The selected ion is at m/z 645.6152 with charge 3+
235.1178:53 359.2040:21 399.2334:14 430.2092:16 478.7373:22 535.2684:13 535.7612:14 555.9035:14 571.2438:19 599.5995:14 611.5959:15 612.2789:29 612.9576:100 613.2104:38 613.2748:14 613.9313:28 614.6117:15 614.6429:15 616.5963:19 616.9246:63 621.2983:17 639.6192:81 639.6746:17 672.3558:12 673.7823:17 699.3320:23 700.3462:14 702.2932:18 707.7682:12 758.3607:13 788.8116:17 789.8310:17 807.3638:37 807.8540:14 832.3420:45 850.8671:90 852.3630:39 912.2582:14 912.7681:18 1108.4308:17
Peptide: PHSPLSAHAGNS[Phospho]PQDSPR - medium
Fragment annotation:
235.1178 53 b2
359.2040 21 y3
399.2334 14 n/a
430.2092 16 n/a
478.7373 22 n/a
535.2684 13 b11^2
535.7612 14 n/a
555.9035 14 n/a
571.2438 19 n/a
599.5995 14 n/a
611.5959 15 n/a
612.2789 29 n/a
612.9576 100 p-H3PO4^3
613.2104 38 n/a
613.2748 14 n/a
613.9313 28 n/a
614.6117 15 n/a
614.6429 15 n/a
616.5963 19 n/a
616.9246 63 n/a
621.2983 17 n/a
639.6192 81 p-H2O^3
639.6746 17 n/a
672.3558 12 b7-H2O
673.7823 17 n/a
699.3320 23 y6
700.3462 14 n/a
702.2932 18 y13^2
707.7682 12 n/a
758.3607 13 y15-H3PO4^2
788.8116 17 n/a
789.8310 17 n/a
807.3638 37 y15^2
807.8540 14 n/a
832.3420 45 b16^2
850.8671 90 y16^2
852.3630 39 n/a
912.2582 14 n/a
912.7681 18 n/a
1108.4308 17 y10

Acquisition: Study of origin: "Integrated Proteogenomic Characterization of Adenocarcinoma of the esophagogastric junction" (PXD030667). Taxon: Homo sapiens. Cleavage enzyme: trypsin. The instrument was autoflex.